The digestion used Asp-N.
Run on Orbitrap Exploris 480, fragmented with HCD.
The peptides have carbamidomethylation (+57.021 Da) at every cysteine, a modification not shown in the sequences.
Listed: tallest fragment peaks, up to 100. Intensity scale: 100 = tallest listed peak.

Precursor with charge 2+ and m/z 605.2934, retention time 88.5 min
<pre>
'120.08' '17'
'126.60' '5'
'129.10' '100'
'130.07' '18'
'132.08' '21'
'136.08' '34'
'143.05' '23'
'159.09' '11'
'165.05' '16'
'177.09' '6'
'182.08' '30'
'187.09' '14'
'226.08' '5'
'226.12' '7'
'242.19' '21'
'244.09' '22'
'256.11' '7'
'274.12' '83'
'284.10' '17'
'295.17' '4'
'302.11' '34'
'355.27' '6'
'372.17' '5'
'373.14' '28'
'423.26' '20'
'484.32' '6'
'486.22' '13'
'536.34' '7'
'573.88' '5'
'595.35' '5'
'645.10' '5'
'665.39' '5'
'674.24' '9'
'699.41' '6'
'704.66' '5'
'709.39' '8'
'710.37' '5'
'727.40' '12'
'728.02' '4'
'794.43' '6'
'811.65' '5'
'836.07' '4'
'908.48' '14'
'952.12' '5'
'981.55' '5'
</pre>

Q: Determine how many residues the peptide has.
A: Residue count: 9.

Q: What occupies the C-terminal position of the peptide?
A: Tyrosine (Y).

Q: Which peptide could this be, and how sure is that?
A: DWNEELKLY
Confidence in the match: high

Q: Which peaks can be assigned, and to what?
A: 136.08 = imm Y, 159.09 = imm W, 182.08 = y1, 274.12 = a2, 284.10 = b2-18, 295.17 = y2, 302.11 = b2, 355.27 = internal LKL, 372.17 = internal EEL, 373.14 = internal NEE, 423.26 = y3, 484.32 = internal ELKL, 486.22 = internal NEEL, 536.34 = y4, 665.39 = y5, 674.24 = b5, 794.43 = y6, 908.48 = y7

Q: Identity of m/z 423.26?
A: m/z 423.26 is y3: the last 3 residues (KLY), charge 1+.